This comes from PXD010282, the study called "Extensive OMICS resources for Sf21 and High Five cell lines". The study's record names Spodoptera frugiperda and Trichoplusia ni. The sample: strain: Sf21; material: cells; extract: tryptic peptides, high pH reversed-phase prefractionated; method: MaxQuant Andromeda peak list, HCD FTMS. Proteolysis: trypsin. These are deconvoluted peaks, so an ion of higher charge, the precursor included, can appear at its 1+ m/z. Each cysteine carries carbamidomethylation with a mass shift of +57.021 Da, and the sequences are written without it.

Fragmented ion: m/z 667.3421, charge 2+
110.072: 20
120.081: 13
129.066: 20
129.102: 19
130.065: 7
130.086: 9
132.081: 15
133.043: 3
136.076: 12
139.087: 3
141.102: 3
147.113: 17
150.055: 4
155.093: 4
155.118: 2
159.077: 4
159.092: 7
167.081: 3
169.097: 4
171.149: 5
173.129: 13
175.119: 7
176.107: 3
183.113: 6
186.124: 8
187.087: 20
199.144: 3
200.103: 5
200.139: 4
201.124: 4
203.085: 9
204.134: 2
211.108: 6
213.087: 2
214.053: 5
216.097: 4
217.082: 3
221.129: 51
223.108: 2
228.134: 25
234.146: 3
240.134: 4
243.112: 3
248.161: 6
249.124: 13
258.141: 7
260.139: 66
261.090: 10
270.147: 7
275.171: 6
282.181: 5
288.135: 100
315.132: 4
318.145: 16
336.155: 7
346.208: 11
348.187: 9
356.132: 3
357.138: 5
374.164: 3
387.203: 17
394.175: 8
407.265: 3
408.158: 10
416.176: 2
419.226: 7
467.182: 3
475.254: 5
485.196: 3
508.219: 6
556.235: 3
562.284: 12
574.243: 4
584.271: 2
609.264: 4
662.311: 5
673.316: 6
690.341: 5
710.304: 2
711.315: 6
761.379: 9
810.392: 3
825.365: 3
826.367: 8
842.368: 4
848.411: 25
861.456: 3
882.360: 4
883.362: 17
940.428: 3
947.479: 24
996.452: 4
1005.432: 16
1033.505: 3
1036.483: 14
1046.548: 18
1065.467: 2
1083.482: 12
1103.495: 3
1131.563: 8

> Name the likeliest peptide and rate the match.
TWVVSAQSEAQK
Reliability: almost certain, 99%

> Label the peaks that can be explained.
b(2) 288.135
a(2) 260.139
y(8) 848.411
y(9) 947.479
y(1)-H2O 129.102
y(10) 1046.548
b(3) 387.203
y(1) 147.113
y(5) 562.284
y(3) 346.208
y(1)-NH3 130.086
y(7) 761.379
imm W 159.092
y(2) 275.171
y(6)-NH3 673.316
y(6) 690.341
y(4) 475.254
internal SAQS 374.164
internal AQSE 416.176

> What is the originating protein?
Evolutionarily conserved signaling intermediate in Toll pathway, mitochondrial (SFRICE_014834, A0A2H1VPY2, Spodoptera frugiperda), residues 217 to 228 (shared; other genes: 1).

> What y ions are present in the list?
y1, y2, y3, y4, y5, y6, y7, y8, y9 and y10.